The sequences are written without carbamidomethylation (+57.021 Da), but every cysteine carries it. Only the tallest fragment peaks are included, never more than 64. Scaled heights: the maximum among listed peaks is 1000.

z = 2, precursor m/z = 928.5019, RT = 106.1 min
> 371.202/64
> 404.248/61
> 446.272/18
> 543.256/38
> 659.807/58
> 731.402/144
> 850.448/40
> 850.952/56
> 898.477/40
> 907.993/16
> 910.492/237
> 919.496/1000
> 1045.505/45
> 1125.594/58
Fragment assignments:
y4: 446.272
y7 +GVE: 731.402
b3 +VRD: 371.202
b5 +GD: 543.256
b10: 1125.594
p-H2O²⁺: 919.496
Best candidate: VRDGDIVRVDGVEGTLR (strong)
Modifications: none
Calculated monoisotopic mass: 1854.9912 Da
Error: -1.0 ppm
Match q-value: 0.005
Taxon: Pseudomonas putida
Residues the ladder does not order: V1-D3, G4-D5, I6-D10, G11-E13, G14-R17

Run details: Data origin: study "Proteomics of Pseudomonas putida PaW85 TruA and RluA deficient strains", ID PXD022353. The sample was obtained from Pseudomonas putida KT2440. The sample: strain: PaW85 (KT2440 isogenic); material: whole cells; genotype: wild type; medium: M9 glucose + casamino acids; time: mid-log phase. Digestion of the proteins employed trypsin. Analysis was carried out on LTQ Orbitrap XL.